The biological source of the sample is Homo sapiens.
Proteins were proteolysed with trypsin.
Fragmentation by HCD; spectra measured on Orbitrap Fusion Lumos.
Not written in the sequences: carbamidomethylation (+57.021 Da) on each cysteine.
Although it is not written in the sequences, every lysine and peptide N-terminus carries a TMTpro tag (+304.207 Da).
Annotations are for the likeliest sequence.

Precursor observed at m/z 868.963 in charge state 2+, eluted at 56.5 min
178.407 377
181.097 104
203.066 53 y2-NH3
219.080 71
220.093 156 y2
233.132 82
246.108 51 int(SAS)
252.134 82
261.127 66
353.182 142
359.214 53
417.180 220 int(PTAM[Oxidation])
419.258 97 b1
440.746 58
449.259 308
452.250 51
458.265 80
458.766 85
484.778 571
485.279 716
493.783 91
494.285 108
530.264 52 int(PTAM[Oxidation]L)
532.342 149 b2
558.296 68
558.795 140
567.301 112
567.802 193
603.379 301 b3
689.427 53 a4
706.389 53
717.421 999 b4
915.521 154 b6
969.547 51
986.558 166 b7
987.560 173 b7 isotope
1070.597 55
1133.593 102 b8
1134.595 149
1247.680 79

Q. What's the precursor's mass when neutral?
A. M = (m/z − 1.00728) × 2 = 1735.911 Da.

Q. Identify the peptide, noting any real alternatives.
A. {"NIANPTAM[Oxidation]LLSASN": 0.99}

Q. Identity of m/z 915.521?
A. The m/z 915.521 peak is b6, meaning the first 6 residues (NIANPT), charge 1+.

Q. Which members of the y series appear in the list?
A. y2.

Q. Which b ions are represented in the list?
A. b1, b2, b3, b4, b6, b7 and b8.